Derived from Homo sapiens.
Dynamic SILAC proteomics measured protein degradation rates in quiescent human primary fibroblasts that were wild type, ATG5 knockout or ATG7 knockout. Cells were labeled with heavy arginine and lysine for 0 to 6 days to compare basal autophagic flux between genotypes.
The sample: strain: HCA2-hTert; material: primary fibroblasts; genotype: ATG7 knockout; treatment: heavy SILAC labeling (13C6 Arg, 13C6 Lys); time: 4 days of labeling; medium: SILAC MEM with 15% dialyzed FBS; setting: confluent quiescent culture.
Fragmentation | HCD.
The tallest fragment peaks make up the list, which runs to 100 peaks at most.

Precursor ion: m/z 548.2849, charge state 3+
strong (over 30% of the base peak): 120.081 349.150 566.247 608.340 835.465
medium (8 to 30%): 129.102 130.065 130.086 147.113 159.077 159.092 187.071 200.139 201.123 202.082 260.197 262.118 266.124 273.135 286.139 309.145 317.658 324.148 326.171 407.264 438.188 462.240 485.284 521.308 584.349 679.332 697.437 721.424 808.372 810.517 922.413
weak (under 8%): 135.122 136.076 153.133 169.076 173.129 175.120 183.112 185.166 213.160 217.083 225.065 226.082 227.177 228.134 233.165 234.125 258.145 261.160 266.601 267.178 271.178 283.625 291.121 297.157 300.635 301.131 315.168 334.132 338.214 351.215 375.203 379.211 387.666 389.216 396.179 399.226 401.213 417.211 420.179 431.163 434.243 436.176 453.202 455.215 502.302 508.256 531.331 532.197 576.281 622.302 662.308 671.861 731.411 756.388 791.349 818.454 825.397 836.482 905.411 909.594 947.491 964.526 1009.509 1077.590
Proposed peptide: NWHQLENLSNFIK (99%)
Modified residues: none | Formula: C75H111N21O21 | Error: +4.0 ppm | Intensity explained: 63% | Cleavages seen: 11 of 12 | Organism: Homo sapiens
Peak labels:
  147.113 y1
  260.197 y2
  407.264 y3
  521.308 y4
  261.160 y4^2
  608.340 y5
  721.424 y6
  835.465 y7
  1077.590 y9
  671.861 y11^2
  301.131 b2
  438.188 b3
  566.247 b4
  283.625 b4^2
  679.332 b5
  808.372 b6
  922.413 b7
  129.102 y1-18
  130.086 y1-17
  947.491 y8-17
  756.388 y12-17^2
  420.179 b3-18
  662.308 b5-17
  791.349 b6-17
  396.179 b6-17^2
  453.202 b7-17^2
  273.135 a2
  173.129 internal-LS-28
  183.112 internal-LS-18
  200.139 internal-NL-28
  201.123 internal-LS
  202.082 internal-SN
  228.134 internal-NL
  234.125 internal-NF-28
  262.118 internal-NF
  266.124 internal-HQ
  297.157 internal-NLS-18
  315.168 internal-NLS
  324.148 internal-WH
  349.150 internal-SNF
  375.203 internal-NFI
  379.211 internal-HQL
  120.081 immonium F
  159.092 immonium W